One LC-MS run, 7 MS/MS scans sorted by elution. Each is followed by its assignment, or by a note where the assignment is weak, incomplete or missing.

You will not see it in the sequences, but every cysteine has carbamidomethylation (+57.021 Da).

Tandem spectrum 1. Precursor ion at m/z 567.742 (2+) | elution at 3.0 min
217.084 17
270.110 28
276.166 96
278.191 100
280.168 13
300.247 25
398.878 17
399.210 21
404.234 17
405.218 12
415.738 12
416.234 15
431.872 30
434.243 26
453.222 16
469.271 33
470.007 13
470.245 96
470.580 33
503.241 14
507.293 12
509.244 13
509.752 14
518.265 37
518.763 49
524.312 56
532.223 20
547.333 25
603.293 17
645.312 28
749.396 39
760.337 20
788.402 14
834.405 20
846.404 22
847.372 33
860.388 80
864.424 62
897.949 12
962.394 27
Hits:
* ATDSDLSS(ph)PR(+6) | 0.85
* ATDSDLS(ph)SPR(+6) | 0.10
The fragments leave the site open.
PTMs: phosphorylation on S8 and a heavy SILAC label on R10
Formula: C35[13C]6H70N13O22P
Protein match: BUD13 homolog (BUD13, Q9BRD0)
What each peak is, assuming the first: 270.110 b_3-H2O | 278.191 y_2 | 434.243 y_4-H3PO4 | 518.763 parent-H3PO4++ | 532.223 y_4 | 547.333 y_5-H3PO4 | 645.312 y_5 | 749.396 y_7-H3PO4 | 760.337 y_6 | 847.372 y_7 | 864.424 y_8-H3PO4 | 962.394 y_8

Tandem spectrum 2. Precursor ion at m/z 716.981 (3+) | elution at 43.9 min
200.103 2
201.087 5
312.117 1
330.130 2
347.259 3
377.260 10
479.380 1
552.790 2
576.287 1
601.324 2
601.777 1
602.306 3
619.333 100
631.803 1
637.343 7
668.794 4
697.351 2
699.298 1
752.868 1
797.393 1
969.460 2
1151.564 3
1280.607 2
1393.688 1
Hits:
* GAAEEAELEDS(ph)DDEEK(+4)PVK(+4) | 0.90
PTMs: phosphorylation on S11, a SILAC label on K16 and a SILAC label on K19
Formula: C84H126[2H]8N21O42P
Protein match: Tuftelin-interacting protein 11 (TFIP11, Q9UBB9)
What each peak is: 200.103 b_3 | 347.259 y_3 | 479.380 y_4 | 576.287 y_10-H3PO4++ | 697.351 y_12-H3PO4++ | 797.393 y_14-H3PO4++ | 1151.564 y_10-H3PO4 | 1280.607 y_11-H3PO4 | 1393.688 y_12-H3PO4

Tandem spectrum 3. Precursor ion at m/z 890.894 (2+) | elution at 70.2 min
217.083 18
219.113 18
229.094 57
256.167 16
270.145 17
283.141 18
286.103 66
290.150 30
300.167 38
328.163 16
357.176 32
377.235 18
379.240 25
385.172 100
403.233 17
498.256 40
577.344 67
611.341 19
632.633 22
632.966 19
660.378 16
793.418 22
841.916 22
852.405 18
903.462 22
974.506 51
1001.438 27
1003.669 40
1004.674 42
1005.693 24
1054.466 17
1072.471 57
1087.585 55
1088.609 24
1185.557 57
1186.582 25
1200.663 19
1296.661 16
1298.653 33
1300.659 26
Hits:
* TDS(ph)VIIADQT(ph)PTPTR(+6) | 0.90
* T(ph)DSVIIADQT(ph)PTPTR(+6) | 0.05
The fragments leave the site open.
PTMs: phosphorylation on S3, phosphorylation on T10 and a heavy SILAC label on R15
Formula: C62[13C]6H117N19O32P2
Protein match: Cyclic AMP-dependent transcription factor ATF-7 (ATF7, P17544)
What each peak is, assuming the first: 217.083 b_2 | 286.103 b_3-H3PO4 | 379.240 y_3 | 385.172 b_4-H3PO4 | 498.256 b_5-H3PO4 | 577.344 y_5 | 611.341 b_6-H3PO4 | 660.378 y_6-H3PO4 | 841.916 parent-H3PO4++ | 903.462 y_8-H3PO4 | 974.506 y_9-H3PO4 | 1001.438 y_8 | 1054.466 y_9-H2O | 1072.471 y_9 | 1087.585 y_10-H3PO4 | 1185.557 y_10 | 1200.663 y_11-H3PO4 | 1298.653 y_11

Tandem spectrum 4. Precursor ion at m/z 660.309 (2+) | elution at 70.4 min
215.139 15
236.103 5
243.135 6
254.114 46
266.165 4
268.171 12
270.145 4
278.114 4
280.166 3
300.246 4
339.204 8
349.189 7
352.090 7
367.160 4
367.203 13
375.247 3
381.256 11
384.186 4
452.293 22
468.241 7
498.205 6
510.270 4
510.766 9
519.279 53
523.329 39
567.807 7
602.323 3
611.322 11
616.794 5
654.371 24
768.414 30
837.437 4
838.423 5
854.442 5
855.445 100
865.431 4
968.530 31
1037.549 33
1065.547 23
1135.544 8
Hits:
* SPS(ph)ISNMAALSR(+6) | 0.99
PTMs: phosphorylation on S3 and a heavy SILAC label on R12
Formula: C44[13C]6H89N16O21PS
Protein match: Anaphase-promoting complex subunit 1 (ANAPC1, Q9H1A4)
What each peak is: 254.114 b_3-H3PO4 | 268.171 y_2 | 352.090 b_3 | 381.256 y_3 | 452.293 y_4 | 519.279 y_10-H3PO4++ | 523.329 y_5 | 567.807 y_11-H3PO4++ | 611.322 parent-H3PO4++ | 616.794 y_11++ | 654.371 y_6 | 768.414 y_7 | 837.437 y_8-H2O | 838.423 y_8-NH3 | 855.445 y_8 | 968.530 y_9 | 1037.549 y_10-H3PO4

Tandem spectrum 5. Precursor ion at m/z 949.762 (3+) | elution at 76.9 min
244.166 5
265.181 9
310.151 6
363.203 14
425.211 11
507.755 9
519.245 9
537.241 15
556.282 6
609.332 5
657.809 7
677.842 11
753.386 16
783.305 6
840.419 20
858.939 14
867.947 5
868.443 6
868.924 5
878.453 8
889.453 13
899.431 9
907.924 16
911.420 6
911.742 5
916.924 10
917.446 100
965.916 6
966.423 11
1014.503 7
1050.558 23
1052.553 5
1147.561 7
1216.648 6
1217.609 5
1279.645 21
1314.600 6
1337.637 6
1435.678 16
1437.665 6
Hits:
* GGPTSHPSPVPPPASS(ph)PS(ph)PLSGSALCGGK(+4) | 0.75
* GGPTSHPSPVPPPAS(ph)SPS(ph)PLSGSALCGGK(+4) | 0.15
The fragments leave the site open.
Protein match: Transcription initiation factor TFIID subunit 6 (TAF6, P49848)
What each peak is, assuming the first: 265.181 y_3 | 363.203 int PPPA | 425.211 y_4 | 507.755 b_11++ | 537.241 b_6 | 556.282 b_12++ | 609.332 y_6 | 657.809 y_13++ | 753.386 y_8 | 840.419 y_9 | 889.453 a_10 | 899.431 b_10-H2O | 911.742 y_27+++ | 916.924 y_19-H3PO4++ | 917.446 b_10 | 965.916 y_19++ | 966.423 y_19++ isotope | 1014.503 b_11 | 1050.558 y_11 | 1279.645 b_14 | 1314.600 y_13

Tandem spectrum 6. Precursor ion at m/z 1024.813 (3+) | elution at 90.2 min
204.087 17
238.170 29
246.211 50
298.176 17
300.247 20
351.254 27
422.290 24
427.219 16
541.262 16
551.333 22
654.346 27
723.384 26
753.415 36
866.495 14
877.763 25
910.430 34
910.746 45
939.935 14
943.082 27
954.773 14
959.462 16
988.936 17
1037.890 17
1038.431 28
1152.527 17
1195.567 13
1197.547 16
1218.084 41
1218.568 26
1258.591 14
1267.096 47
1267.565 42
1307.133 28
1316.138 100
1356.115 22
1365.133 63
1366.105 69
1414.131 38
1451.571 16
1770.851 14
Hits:
* IK(+4)PVTENLVLSSHTGFCQS(ph)S(ph)GDEALSK(+4) | 0.65
What each peak is: 238.170 y_2 | 246.211 b_2 | 298.176 int PVT | 351.254 y_3 | 422.290 y_4 | 427.219 int PVTE | 541.262 int PVTEN | 551.333 y_5 | 654.346 int PVTENL | 723.384 y_7 | 943.082 y_25+++ | 988.936 y_18-H3PO4++ | 1365.133 y_25-H3PO4++ | 1414.131 y_25++ | 1451.571 y_13-H3PO4

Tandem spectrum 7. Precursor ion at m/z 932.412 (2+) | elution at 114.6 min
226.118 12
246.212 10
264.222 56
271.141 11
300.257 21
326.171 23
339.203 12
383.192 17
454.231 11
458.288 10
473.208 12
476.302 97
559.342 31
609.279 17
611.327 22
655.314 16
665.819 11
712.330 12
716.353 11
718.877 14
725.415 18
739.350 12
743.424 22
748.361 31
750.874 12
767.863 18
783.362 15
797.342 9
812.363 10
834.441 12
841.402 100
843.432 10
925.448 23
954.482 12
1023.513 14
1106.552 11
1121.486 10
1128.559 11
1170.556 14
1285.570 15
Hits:
* AAAGPLDM(ox)S(ph)LPST(ph)PDIK(+4) | 0.95
PTMs: oxidation on M8, phosphorylation on S9, phosphorylation on T13 and a SILAC label on K17
Formula: C73H120[2H]4N18O32P2S
Protein match: Cyclic AMP-dependent transcription factor ATF-7 (ATF7, P17544)
What each peak is: 226.118 int AGP | 246.212 y_2-H2O | 264.222 y_2 | 271.141 b_4 | 326.171 int PLD | 339.203 int AGPL | 383.192 int GPLD | 458.288 y_4-H2O | 473.208 int PLDM(ox) | 476.302 y_4 | 559.342 y_5-H3PO4 | 743.424 y_7-H3PO4 | 748.361 y_13-H3PO4++ | 797.342 y_13++ | 812.363 b_9-H3PO4 | 841.402 y_7 | 925.448 b_10-H3PO4 | 954.482 y_8 | 1023.513 y_9-H3PO4 | 1121.486 y_9 | 1285.570 y_11-H3PO4

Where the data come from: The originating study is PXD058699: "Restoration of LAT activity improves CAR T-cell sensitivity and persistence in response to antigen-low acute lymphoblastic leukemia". This one is from Homo sapiens. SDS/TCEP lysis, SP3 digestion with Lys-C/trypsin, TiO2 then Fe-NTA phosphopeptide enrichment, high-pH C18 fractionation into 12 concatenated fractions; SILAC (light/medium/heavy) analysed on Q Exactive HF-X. The sample: strain: Jurkat (CD22BBz CAR clone) co-incubated with NALM6; material: cells; time: 15 min co-incubation; extract: phosphopeptides (TiO2 and Fe-NTA enrichment); fraction: high pH fraction 5. The peptides result from digestion with trypsin. MS/MS on Q Exactive HF-X, fragmentation by HCD.